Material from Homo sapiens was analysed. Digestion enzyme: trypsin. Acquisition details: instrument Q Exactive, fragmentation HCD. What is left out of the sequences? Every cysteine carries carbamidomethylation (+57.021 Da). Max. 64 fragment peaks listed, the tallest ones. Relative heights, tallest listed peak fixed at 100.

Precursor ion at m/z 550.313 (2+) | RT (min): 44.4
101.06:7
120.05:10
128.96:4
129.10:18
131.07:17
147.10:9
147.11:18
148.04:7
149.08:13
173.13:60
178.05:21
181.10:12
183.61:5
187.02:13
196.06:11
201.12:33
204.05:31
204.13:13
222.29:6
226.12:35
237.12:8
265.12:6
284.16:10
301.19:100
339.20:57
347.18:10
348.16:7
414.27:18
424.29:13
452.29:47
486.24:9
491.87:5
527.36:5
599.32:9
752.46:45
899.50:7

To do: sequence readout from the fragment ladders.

For the precursor at m/z 550.313 in charge state 2+, the neutral mass is 1098.611 Da.

Starting from water plus a proton (19.018), the y series reads from the C-terminus:
y1 147.11: +128.09 = K
y2 204.13: +57.02 = G
y3 301.19: +97.06 = P
y4 414.27: +113.08 = L/I
y5 527.36: +113.09 = L/I
y7 752.46: +225.10 = perhaps P + Q (order unknown)
y8 899.50: +147.04 = M(+15.99)
Gap between the last y ion and the whole peptide (MH+): 200.12 = perhaps L/I + S, or T + V (order unknown)

Stepping through the b ions from the N-terminus, beginning from a proton (1.007):
b2 201.12: +200.11 = perhaps L/I + S, or T + V (order unknown)
b3 348.16: +147.04 = M(+15.99)

These singly charged ions give only part of the sequence: [200.11]M[Oxidation][225.10]LLPGK. Leu and Ile weigh the same, so both are written L.

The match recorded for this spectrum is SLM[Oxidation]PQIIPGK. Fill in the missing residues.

- SL: calculated 200.116, observed 200.11
- PQ: calculated 225.111, observed 225.10
Calculated mass 1098.611 Da; observed 1098.611 Da.

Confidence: confident, 99%
Fragment matches: y1 at 147.11; y2 at 204.13; y3 at 301.19; y4 at 414.27; y5 at 527.36; y7 at 752.46; y8 at 899.50; b2 at 201.12; b3 at 348.16; y1-H2O at 129.10; y3-NH3 at 284.16; a2 at 173.13; int. PQ at 226.12; int. PQI at 339.20; int. PQII at 452.29; int. LM[Oxidation]PQ at 486.24